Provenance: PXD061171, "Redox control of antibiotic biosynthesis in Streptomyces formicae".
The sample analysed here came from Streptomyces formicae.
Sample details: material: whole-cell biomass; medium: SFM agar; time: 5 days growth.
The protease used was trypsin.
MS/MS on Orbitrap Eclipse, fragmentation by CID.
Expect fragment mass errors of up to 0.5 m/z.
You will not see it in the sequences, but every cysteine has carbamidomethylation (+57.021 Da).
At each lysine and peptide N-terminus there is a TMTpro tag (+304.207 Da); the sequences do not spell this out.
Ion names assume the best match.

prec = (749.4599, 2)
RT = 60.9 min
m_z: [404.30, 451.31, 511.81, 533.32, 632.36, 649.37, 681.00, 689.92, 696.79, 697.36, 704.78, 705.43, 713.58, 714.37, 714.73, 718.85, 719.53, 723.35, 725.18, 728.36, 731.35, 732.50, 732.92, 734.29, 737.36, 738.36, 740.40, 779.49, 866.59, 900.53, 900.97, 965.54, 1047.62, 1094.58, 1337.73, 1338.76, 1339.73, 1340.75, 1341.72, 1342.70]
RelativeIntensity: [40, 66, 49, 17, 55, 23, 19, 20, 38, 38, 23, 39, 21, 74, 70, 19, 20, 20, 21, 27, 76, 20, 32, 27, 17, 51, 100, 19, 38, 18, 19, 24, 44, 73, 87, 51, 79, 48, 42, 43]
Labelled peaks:
451.31	y1
779.49	y5
866.59	y6
965.54	y7
1094.58	y8
404.30	b1
533.32	b2
632.36	b3
719.53	b4
1047.62	b8
740.40	prec-H2O++
Peptide: VEVSGTGIK
Match probability: 0.99
Competing matches: none found
Error: -0.5 ppm | Matched intensity: 31% | Bond coverage: 5 of 8 | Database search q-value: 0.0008 | From protein: Peptidoglycan binding domain 1 (KY5_7458, A0A291QLT2) | Species: Streptomyces formicae | Observed mass: 1496.905 Da